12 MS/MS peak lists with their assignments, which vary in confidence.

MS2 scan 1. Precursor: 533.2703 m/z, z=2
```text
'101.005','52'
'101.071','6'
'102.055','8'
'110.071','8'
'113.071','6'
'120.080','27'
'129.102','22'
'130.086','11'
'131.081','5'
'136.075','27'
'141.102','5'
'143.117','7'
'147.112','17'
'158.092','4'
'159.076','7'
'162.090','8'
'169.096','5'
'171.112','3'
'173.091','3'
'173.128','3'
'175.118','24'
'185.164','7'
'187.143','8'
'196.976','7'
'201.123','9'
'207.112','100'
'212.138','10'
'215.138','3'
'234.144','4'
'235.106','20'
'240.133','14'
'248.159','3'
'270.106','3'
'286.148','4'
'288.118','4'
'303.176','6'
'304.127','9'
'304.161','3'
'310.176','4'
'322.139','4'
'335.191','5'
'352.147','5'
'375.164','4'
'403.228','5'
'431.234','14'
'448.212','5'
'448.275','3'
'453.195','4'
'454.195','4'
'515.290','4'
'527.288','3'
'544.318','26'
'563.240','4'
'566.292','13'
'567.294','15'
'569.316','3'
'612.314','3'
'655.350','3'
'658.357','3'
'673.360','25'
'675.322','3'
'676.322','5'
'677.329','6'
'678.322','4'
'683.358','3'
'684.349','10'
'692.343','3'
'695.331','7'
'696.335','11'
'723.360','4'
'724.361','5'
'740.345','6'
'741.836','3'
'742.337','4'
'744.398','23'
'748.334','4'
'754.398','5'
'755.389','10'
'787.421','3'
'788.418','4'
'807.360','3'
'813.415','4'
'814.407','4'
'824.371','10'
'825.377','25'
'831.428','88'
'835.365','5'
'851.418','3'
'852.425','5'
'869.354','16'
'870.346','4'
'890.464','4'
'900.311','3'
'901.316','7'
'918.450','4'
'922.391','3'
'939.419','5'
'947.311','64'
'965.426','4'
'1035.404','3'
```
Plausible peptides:
#1 SFSAEIQQR (0.99)
PTMs: none
Precursor error: +0.9 ppm
Intensity explained: 41%
Taxon: Vibrio cholerae
Peak identities:
| m/z | ion |
|---|---|
| 101.071 | immonium Q |
| 102.055 | immonium E |
| 120.080 | immonium F |
| 158.092 | y1-NH3 |
| 175.118 | y1 |
| 207.112 | a2 |
| 235.106 | b2 |
| 270.106 | internal SAE-H2O |
| 286.148 | y2-NH3 |
| 288.118 | internal SAE |
| 303.176 | y2 |
| 304.127 | b3-H2O |
| 322.139 | b3 |
| 375.164 | b4-H2O |
| 431.234 | y3 |
| 527.288 | y4-NH3 |
| 544.318 | y4 |
| 655.350 | y5-H2O |
| 673.360 | y5 |
| 744.398 | y6 |
| 813.415 | y7-H2O |
| 814.407 | y7-NH3 |
| 831.428 | y7 |

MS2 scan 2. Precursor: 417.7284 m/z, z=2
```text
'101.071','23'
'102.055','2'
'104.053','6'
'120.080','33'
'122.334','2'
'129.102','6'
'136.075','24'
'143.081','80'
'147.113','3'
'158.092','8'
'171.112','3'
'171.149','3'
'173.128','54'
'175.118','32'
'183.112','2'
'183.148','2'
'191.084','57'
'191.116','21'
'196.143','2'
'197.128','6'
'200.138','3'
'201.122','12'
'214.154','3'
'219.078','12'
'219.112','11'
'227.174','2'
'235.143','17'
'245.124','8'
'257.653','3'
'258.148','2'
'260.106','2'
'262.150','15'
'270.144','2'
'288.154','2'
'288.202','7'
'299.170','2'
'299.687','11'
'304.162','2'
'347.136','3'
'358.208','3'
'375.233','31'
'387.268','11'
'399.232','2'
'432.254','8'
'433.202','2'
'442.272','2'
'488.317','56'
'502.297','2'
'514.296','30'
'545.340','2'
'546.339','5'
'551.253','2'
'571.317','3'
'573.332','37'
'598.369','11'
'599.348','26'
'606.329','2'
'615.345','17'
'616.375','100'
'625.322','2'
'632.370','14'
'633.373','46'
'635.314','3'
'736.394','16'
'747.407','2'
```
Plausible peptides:
#1 SMQLLSR (0.99)
PTMs: none
Precursor error: -0.8 ppm
Intensity explained: 52%
Taxon: Vibrio cholerae
Peak identities:
| m/z | ion |
|---|---|
| 101.071 | immonium Q |
| 104.053 | immonium M |
| 158.092 | y1-NH3 |
| 173.128 | internal LS-CO |
| 175.118 | y1 |
| 183.112 | internal LS-H2O |
| 191.084 | a2 |
| 201.122 | internal LS |
| 219.078 | b2 |
| 227.174 | internal LL |
| 245.124 | y2-NH3 |
| 260.106 | internal MQ |
| 262.150 | y2 |
| 299.687 | y5-H2O++ |
| 347.136 | b3 |
| 358.208 | y3-NH3 |
| 375.233 | y3 |
| 488.317 | y4 |
| 598.369 | y5-H2O |
| 599.348 | y5-NH3 |
| 616.375 | y5 |
| 747.407 | y6 |

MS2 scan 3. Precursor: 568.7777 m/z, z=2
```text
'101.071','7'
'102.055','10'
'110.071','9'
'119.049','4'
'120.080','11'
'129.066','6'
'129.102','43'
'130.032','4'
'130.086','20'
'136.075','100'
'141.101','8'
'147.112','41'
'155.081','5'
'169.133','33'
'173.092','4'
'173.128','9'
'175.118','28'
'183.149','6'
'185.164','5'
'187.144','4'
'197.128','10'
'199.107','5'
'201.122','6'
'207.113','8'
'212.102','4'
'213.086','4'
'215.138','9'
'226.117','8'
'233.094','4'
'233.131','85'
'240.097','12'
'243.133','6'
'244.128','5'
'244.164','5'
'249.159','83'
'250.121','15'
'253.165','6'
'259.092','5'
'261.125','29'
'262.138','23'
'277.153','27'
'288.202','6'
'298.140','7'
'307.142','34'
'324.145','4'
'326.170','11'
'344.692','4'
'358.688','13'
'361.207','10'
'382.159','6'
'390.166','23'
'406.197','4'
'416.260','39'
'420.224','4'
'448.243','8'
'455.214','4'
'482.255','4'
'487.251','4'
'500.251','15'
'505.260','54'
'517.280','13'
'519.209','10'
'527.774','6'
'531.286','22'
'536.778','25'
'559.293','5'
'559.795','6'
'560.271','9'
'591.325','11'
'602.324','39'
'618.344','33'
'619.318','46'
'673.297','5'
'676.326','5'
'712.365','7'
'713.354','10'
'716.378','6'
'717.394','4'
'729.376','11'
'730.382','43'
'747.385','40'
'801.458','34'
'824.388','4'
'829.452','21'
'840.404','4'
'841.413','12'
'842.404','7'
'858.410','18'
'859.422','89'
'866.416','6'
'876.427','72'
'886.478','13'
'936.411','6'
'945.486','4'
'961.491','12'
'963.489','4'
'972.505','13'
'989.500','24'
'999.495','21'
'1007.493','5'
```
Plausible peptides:
#1 M[Oxidation]LEEIGSVDK (0.99)
PTMs: oxidation on M1
Precursor error: -2.0 ppm
Intensity explained: 35%
Taxon: Vibrio cholerae
Peak identities:
| m/z | ion |
|---|---|
| 102.055 | immonium E |
| 129.102 | y1-H2O |
| 130.086 | y1-NH3 |
| 147.112 | y1 |
| 197.128 | b2-CH4SO |
| 233.131 | a2 |
| 244.128 | y2-H2O |
| 261.125 | b2 |
| 262.138 | y2 |
| 326.170 | b3-CH4SO |
| 361.207 | y3 |
| 390.166 | b3 |
| 448.243 | y4 |
| 455.214 | b4-CH4SO |
| 487.251 | y5-H2O |
| 505.260 | y5 |
| 519.209 | b4 |
| 536.778 | precursor-CH4SO++ |
| 618.344 | y6 |
| 729.376 | y7-H2O |
| 747.385 | y7 |
| 858.410 | y8-H2O |
| 876.427 | y8 |

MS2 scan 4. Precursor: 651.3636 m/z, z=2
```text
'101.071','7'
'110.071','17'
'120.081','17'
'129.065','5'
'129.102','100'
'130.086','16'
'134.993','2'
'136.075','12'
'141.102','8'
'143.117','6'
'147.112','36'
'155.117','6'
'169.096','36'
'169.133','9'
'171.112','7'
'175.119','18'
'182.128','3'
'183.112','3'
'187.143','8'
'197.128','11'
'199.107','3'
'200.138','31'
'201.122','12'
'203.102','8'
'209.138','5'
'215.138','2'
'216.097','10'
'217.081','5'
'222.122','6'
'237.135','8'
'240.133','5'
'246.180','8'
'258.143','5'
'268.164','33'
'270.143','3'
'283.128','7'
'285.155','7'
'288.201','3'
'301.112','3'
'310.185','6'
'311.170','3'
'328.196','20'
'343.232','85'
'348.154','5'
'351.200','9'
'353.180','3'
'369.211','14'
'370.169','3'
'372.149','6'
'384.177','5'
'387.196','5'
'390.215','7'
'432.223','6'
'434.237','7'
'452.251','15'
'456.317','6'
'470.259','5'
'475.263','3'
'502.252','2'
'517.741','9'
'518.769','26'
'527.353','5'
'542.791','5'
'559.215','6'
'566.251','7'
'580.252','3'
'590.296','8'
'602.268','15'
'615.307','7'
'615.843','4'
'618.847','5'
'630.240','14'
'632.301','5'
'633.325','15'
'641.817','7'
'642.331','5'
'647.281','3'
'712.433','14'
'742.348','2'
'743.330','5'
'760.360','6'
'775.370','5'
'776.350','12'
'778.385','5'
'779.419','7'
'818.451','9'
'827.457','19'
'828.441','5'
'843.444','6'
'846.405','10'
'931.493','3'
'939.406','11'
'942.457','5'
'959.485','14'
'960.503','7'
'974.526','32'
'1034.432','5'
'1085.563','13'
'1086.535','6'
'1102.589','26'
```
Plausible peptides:
#1 AKQFDGQAIPVK (0.99)
PTMs: none
Precursor error: -1.0 ppm
Intensity explained: 48%
Taxon: Vibrio cholerae
Peak identities:
| m/z | ion |
|---|---|
| 101.071 | immonium Q |
| 120.081 | immonium F |
| 129.102 | y1-H2O |
| 130.086 | y1-NH3 |
| 147.112 | y1 |
| 182.128 | b2-H2O |
| 183.112 | b2-NH3 |
| 200.138 | b2 |
| 246.180 | y2 |
| 301.112 | internal DGQ |
| 310.185 | b3-H2O |
| 311.170 | b3-NH3 |
| 328.196 | b3 |
| 343.232 | y3 |
| 372.149 | internal DGQA |
| 456.317 | y4 |
| 475.263 | b4 |
| 527.353 | y5 |
| 542.791 | y10-H2O++ |
| 590.296 | b5 |
| 615.843 | y11++ |
| 712.433 | y7 |
| 775.370 | b7 |
| 827.457 | y8 |
| 846.405 | b8 |
| 931.493 | a9 |
| 942.457 | b9-NH3 |
| 959.485 | b9 |
| 974.526 | y9 |
| 1085.563 | y10-NH3 |
| 1102.589 | y10 |

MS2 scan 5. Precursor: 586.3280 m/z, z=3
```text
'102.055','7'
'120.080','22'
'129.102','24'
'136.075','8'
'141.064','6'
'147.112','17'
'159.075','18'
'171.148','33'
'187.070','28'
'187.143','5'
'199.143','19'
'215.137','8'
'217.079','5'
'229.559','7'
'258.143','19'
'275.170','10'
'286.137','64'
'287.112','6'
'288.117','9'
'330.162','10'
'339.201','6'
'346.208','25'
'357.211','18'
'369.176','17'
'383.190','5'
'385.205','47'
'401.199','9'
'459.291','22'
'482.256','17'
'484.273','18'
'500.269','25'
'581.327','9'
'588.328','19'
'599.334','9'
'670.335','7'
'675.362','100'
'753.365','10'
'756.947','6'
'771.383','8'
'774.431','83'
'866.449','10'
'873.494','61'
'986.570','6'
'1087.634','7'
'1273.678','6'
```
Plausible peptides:
#1 ADVVVGETIVVSELAQK (0.99)
PTMs: none
Precursor error: +0.2 ppm
Intensity explained: 84%
Taxon: Vibrio cholerae
Peak identities:
| m/z | ion |
|---|---|
| 102.055 | immonium E |
| 129.102 | y1-H2O |
| 147.112 | y1 |
| 159.075 | a2 |
| 171.148 | internal VV-CO |
| 187.070 | b2 |
| 187.143 | internal TI-CO |
| 199.143 | internal VV |
| 215.137 | internal TI |
| 217.079 | internal SE |
| 258.143 | a3 |
| 275.170 | y2 |
| 286.137 | b3 |
| 288.117 | internal GET |
| 330.162 | internal SEL |
| 346.208 | y3 |
| 357.211 | a4 |
| 385.205 | b4 |
| 401.199 | internal GETI |
| 459.291 | y4 |
| 484.273 | b5 |
| 588.328 | y5 |
| 670.335 | b7 |
| 675.362 | y6 |
| 753.365 | b8-H2O |
| 771.383 | b8 |
| 774.431 | y7 |
| 866.449 | b9-H2O |
| 873.494 | y8 |
| 986.570 | y9 |
| 1087.634 | y10 |
| 1273.678 | y12 |

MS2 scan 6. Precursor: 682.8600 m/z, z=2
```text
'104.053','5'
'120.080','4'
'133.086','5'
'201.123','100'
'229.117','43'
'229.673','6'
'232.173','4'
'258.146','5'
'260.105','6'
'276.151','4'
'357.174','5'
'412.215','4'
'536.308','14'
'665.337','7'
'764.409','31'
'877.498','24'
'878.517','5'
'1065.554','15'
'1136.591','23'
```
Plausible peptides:
#1 DIAGMIVEFIEK (0.99)
PTMs: none
Precursor error: -0.2 ppm
Intensity explained: 92%
Taxon: Vibrio cholerae
Peak identities:
| m/z | ion |
|---|---|
| 104.053 | immonium M |
| 120.080 | immonium F |
| 201.123 | a2 |
| 229.117 | b2 |
| 258.146 | y2-H2O |
| 260.105 | internal AGM |
| 276.151 | y2 |
| 357.174 | b4 |
| 536.308 | y4 |
| 665.337 | y5 |
| 764.409 | y6 |
| 877.498 | y7 |
| 1065.554 | y9 |
| 1136.591 | y10 |

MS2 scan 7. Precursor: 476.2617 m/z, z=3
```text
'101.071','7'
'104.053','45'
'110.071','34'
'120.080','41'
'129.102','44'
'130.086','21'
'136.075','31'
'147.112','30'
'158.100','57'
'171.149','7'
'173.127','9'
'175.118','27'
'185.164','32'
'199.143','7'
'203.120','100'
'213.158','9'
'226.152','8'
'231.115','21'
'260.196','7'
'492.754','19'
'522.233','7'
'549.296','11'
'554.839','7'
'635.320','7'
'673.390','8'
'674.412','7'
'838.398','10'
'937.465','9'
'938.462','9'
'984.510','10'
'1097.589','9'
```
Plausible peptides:
#1 MVVLSSHDLNAIK (0.99)
PTMs: none
Precursor error: -1.2 ppm
Intensity explained: 64%
Taxon: Vibrio cholerae
Peak identities:
| m/z | ion |
|---|---|
| 104.053 | immonium M |
| 110.071 | immonium H |
| 129.102 | y1-H2O |
| 130.086 | y1-NH3 |
| 147.112 | y1 |
| 171.149 | internal VV-CO |
| 185.164 | internal VL-CO |
| 199.143 | internal VV |
| 203.120 | a2 |
| 213.158 | internal VL |
| 231.115 | b2 |
| 260.196 | y2 |
| 492.754 | y9++ |
| 549.296 | y10++ |
| 673.390 | y6 |
| 984.510 | y9 |
| 1097.589 | y10 |

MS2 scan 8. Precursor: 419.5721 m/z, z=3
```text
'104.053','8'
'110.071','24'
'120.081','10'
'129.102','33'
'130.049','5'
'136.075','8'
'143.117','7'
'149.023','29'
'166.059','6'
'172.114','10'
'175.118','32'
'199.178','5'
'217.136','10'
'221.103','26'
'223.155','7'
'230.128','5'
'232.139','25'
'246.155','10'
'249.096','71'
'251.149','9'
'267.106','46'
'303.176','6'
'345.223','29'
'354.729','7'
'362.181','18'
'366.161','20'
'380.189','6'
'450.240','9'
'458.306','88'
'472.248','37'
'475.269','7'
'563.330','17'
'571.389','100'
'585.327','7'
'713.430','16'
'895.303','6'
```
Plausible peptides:
#1 MLEAVKIPEAR (0.99)
PTMs: none
Precursor error: -1.1 ppm
Intensity explained: 18%
Taxon: Vibrio cholerae
Peak identities:
| m/z | ion |
|---|---|
| 104.053 | immonium M |
| 175.118 | y1 |
| 217.136 | a2 |
| 246.155 | y2 |
| 472.248 | y4 |
| 563.330 | y10++ |
| 585.327 | y5 |
| 713.430 | y6 |

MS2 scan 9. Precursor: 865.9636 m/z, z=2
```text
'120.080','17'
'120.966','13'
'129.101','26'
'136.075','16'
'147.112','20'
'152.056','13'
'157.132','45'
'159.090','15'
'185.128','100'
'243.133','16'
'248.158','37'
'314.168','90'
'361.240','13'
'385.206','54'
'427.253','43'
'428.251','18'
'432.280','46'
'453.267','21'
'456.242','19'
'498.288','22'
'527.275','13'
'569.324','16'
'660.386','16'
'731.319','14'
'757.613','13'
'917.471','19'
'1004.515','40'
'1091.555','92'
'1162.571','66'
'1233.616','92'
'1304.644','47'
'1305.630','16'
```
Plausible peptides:
#1 ALELAAASSDAAEVAITK (0.99)
PTMs: none
Precursor error: +1.6 ppm
Intensity explained: 83%
Taxon: Vibrio cholerae
Peak identities:
| m/z | ion |
|---|---|
| 129.101 | y1-H2O |
| 147.112 | y1 |
| 157.132 | a2 |
| 185.128 | b2 |
| 243.133 | internal LE |
| 248.158 | y2 |
| 314.168 | b3 |
| 361.240 | y3 |
| 385.206 | internal ELAA |
| 427.253 | b4 |
| 432.280 | y4 |
| 498.288 | b5 |
| 569.324 | b6 |
| 660.386 | y6 |
| 917.471 | y9 |
| 1004.515 | y10 |
| 1091.555 | y11 |
| 1162.571 | y12 |
| 1233.616 | y13 |
| 1304.644 | y14 |

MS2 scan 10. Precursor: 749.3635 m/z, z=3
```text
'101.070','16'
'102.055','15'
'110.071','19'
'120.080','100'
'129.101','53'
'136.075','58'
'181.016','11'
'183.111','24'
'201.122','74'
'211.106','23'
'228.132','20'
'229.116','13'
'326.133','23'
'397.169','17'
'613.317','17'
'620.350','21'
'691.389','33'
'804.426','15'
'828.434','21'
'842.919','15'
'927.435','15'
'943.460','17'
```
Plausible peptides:
#1 EVDAM[Oxidation]GGLMAQAIDHAGIQFR (0.85)
#2 EVDAMGGLM[Oxidation]AQAIDHAGIQFR (0.05)
These differ only in where the modification sits.
PTMs: oxidation on M5
Precursor error: +3.0 ppm
Intensity explained: 69%
Taxon: Vibrio cholerae
Peak identities (best match):
| m/z | ion |
|---|---|
| 101.070 | immonium Q |
| 102.055 | a1 |
| 110.071 | immonium H |
| 120.080 | immonium F |
| 201.122 | a2 |
| 211.106 | b2-H2O |
| 228.132 | internal GGL |
| 229.116 | b2 |
| 326.133 | b3-H2O |
| 397.169 | b4-H2O |
| 620.350 | y5 |
| 691.389 | y6 |
| 828.434 | y7 |
| 842.919 | y16++ |
| 943.460 | y8 |

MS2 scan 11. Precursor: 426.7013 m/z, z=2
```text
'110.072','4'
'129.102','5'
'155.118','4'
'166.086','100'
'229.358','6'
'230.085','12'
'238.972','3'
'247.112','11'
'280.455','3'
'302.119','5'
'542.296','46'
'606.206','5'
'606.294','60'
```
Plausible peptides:
#1 VM[Oxidation]PGM[Oxidation]SAK (0.60)
Peak identities:
| m/z | ion |
|---|---|
| 129.102 | y1-H2O |
| 247.112 | b2 |
| 302.119 | internal M[Oxidation]PG |
| 542.296 | y6-CH4SO |
| 606.294 | y6 |

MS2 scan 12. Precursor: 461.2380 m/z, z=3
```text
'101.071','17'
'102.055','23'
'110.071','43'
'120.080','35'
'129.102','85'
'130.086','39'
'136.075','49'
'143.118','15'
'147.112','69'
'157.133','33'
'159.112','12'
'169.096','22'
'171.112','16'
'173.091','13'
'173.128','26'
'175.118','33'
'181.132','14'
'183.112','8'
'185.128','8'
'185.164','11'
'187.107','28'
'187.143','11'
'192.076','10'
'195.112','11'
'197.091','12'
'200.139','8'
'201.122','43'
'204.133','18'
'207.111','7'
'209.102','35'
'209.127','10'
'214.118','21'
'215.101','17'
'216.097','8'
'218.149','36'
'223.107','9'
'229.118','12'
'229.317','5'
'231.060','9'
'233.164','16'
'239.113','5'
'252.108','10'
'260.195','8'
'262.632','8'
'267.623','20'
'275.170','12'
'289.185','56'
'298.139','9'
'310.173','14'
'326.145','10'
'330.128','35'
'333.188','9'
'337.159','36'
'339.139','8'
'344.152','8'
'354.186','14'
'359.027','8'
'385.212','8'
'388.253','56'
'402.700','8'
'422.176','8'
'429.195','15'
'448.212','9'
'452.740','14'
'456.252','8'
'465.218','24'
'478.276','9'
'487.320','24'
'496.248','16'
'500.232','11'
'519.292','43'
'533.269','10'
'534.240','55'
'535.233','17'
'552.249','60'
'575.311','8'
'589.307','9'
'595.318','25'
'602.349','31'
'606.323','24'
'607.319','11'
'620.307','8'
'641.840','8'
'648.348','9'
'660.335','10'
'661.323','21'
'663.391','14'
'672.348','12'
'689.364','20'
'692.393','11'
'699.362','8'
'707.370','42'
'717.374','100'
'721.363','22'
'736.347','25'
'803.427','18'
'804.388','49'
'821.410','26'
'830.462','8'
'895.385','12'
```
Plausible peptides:
#1 AHQQSIDDVVAAK (0.99)
PTMs: none
Precursor error: -5.5 ppm
Intensity explained: 45%
Taxon: Vibrio cholerae
Peak identities:
| m/z | ion |
|---|---|
| 101.071 | immonium Q |
| 110.071 | immonium H |
| 129.102 | y1-H2O |
| 130.086 | y1-NH3 |
| 147.112 | y1 |
| 200.139 | y2-H2O |
| 201.122 | y2-NH3 |
| 209.102 | b2 |
| 218.149 | y2 |
| 267.623 | b5-H2O++ |
| 289.185 | y3 |
| 326.145 | internal QQS-H2O |
| 330.128 | internal DDV |
| 337.159 | b3 |
| 344.152 | internal QQS |
| 388.253 | y4 |
| 429.195 | internal DDVV |
| 465.218 | b4 |
| 487.320 | y5 |
| 534.240 | b5-H2O |
| 552.249 | b5 |
| 602.349 | y6 |
| 699.362 | y7-H2O |
| 717.374 | y7 |
| 830.462 | y8 |
| 895.385 | b8 |

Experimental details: Source organism: Vibrio cholerae O1 biovar El Tor str. N16961. Co-immunoprecipitation proteomics to identify proteins binding the small protein VcdP in Vibrio cholerae. Wild-type cells carrying an empty vector control or a SPA-tagged VcdP over-expression plasmid were pulled down with anti-FLAG antibody, in three replicates each. Sample conditions: material: cell lysate immunoprecipitate; genotype: wild type with SPA-tagged vcdP over-expression plasmid; treatment: anti-FLAG pull-down; medium: LB; time: mid-log phase. enzyme=trypsin. The instrument was Q Exactive Plus, and the fragmentation method was HCD.